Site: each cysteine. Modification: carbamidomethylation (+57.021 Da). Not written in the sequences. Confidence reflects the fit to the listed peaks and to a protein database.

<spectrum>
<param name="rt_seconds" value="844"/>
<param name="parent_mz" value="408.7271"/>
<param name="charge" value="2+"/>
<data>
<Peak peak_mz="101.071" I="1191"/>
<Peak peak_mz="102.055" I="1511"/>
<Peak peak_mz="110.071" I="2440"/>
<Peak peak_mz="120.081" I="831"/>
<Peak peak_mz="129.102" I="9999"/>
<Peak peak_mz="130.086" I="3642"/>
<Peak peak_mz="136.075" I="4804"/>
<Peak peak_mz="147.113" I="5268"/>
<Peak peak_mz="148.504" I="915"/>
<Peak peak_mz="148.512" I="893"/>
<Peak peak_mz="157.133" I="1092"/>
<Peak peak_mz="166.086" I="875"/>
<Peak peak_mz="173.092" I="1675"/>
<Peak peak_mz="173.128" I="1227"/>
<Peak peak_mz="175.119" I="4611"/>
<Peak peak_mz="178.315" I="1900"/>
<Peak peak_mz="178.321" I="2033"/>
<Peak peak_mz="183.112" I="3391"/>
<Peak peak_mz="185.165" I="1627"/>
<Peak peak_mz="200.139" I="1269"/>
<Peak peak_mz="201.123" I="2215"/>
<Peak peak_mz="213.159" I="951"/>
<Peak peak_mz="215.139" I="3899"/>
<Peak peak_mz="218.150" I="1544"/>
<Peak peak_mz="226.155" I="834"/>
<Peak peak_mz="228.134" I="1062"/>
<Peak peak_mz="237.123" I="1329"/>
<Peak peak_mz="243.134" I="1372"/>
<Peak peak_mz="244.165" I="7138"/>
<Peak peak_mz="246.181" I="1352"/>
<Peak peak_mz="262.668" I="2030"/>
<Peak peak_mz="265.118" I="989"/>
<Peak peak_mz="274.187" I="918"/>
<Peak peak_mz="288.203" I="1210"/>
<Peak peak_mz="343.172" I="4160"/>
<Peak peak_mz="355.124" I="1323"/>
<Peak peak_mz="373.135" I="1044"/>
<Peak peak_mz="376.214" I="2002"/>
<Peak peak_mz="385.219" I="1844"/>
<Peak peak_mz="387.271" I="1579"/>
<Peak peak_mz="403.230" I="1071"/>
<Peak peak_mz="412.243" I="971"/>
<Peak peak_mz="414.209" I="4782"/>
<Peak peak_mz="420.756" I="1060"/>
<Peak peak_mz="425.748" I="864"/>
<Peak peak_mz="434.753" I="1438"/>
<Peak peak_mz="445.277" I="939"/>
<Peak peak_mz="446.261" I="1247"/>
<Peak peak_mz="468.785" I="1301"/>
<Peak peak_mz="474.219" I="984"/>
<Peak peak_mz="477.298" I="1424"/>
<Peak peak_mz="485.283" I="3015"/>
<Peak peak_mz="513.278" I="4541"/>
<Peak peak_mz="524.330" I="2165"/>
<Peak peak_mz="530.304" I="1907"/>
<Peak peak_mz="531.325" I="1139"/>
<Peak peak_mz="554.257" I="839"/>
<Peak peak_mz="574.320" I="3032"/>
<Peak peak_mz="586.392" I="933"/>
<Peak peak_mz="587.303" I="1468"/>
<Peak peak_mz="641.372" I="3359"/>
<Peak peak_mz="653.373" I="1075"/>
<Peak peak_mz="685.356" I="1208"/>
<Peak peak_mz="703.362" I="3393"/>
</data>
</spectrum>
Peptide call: IEQDIAK (confidence 0.40); else LEENLAK (confidence 0.35)
Observed mass: 815.440 Da
Marked peaks (first sequence): [(101.071, "imm. Q"), (102.055, "imm. E"), (129.102, "y1-H2O"), (130.086, "y1-NH3"), (147.113, "y1"), (200.139, "y2-H2O"), (201.123, "y2-NH3"), (215.139, "a2"), (218.150, "y2"), (243.134, "b2"), (446.261, "y4"), (574.320, "y5"), (685.356, "y6-H2O"), (703.362, "y6")]

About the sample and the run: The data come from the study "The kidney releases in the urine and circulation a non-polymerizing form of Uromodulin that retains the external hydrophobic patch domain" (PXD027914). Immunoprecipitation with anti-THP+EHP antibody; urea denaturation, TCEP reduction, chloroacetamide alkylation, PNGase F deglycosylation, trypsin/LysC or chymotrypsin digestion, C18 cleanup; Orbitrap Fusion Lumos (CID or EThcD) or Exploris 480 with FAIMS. Sample details: organism: Homo sapiens; method: Orbitrap Fusion Lumos, trypsin digest, EThcD. The proteins were cleaved with trypsin. The fragments were produced by HCD.